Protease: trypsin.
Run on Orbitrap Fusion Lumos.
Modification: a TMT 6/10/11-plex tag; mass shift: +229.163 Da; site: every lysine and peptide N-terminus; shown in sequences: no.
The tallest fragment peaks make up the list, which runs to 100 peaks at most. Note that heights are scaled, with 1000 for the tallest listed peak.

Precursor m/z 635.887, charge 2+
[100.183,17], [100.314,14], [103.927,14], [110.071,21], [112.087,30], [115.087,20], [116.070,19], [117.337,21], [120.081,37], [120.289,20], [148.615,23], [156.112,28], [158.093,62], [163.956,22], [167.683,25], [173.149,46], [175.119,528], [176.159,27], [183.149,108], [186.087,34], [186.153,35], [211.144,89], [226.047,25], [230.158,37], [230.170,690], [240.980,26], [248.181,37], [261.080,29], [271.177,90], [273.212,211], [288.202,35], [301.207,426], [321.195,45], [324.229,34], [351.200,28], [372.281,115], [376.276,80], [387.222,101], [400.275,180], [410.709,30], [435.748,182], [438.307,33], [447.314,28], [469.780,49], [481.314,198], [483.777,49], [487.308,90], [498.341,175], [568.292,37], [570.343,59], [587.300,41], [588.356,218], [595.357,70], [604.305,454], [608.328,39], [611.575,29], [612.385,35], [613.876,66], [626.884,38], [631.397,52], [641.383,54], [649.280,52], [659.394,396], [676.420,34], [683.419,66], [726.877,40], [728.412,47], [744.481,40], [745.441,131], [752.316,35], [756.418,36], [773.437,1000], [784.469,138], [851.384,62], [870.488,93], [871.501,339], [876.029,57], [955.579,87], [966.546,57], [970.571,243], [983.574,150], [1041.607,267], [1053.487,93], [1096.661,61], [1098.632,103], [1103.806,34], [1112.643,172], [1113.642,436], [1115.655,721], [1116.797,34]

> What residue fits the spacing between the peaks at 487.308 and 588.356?
The gap equals 101.048 and corresponds to threonine (T), which has a residue mass of 101.048.

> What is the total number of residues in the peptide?
Residue count: 10.

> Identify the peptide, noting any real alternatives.
AVSTANPLLR, secure

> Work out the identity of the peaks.
b6 = 773.44, cleaved tag = 230.17, y1 = 175.12, b1 = 301.21, b5 = 659.39, y8 = 871.50, y9 = 970.57, b4 = 588.36, a1 = 273.21, y4-NH3 = 481.31, b2 = 400.28, y4 = 498.34, b8 = 983.57, y7 = 784.47, a6 = 745.44, a2 = 372.28, PL-CO internal = 183.15, b7 = 870.49, y2-NH3 = 271.18, b3 = 487.31, PL internal = 211.14, a8 = 955.58, y5-NH3 = 595.36, y6 = 683.42, y1-NH3 = 158.09, b9 = 1096.66, b4-H2O = 570.34, b8-NH3 = 966.55, b5-H2O = 641.38, a5 = 631.40, precursor-H2O^2+ = 626.88, b6-NH3 = 756.42, y2 = 288.20, y5 = 612.39, PLL internal = 324.23, AN internal = 186.09, immonium R-NH3 = 112.09

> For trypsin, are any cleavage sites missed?
Zero missed sites.